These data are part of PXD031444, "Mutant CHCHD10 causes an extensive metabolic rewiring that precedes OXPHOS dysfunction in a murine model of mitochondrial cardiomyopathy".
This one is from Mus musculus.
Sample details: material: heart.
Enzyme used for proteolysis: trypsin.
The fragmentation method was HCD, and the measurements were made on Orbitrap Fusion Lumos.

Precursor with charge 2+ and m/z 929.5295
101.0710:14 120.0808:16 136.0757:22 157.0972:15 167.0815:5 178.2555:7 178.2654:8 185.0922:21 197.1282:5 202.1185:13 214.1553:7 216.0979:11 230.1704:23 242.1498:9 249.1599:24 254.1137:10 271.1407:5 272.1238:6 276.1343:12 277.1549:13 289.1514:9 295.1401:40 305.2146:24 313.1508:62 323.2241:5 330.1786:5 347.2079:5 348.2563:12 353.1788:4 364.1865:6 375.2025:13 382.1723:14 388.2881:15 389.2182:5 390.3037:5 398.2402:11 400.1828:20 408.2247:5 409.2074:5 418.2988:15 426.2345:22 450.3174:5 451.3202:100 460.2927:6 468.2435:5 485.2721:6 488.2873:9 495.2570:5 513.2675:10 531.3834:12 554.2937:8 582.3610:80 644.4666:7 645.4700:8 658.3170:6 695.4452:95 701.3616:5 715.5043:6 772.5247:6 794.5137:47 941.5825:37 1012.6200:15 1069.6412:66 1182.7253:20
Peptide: LYSPSQIGAFVLMK[+304.2071]
Chance of being right: 0.99
Alternatives: nothing close
Mods: a TMTpro tag on K14
Formula: C81[13C]7H141N17[15N]2O22S
Calculated mass: 1857.0395 Da
Precursor error: +2.7 ppm
Matched intensity: 77%
Backbone bonds with an ion: 10 of 13
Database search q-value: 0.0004
Residues the ladder does not order: L1-Y2, P4-Q6
Ion assignments:
451.3202 → y1
582.3610 → y2
695.4452 → y3
794.5137 → y4
941.5825 → y5
1012.6200 → y6
1069.6412 → y7
1182.7253 → y8
277.1549 → b2
364.1865 → b3
658.3170 → b6-H2O
249.1599 → a2
157.0972 → internal SP-CO
167.0815 → internal SP-H2O
185.0922 → internal SP
214.1553 → internal QI-CO
216.0979 → internal SQ
242.1498 → internal QI
254.1137 → internal SPS-H2O
272.1238 → internal SPS
276.1343 → internal GAF
295.1401 → internal PSQ-H2O
313.1508 → internal PSQ
375.2025 → internal GAFV
389.2182 → internal IGAF
400.1828 → internal SPSQ
426.2345 → internal PSQI
554.2937 → internal PSQIGA
101.0710 → immonium Q
120.0808 → immonium F
136.0757 → immonium Y
305.2146 → tag ion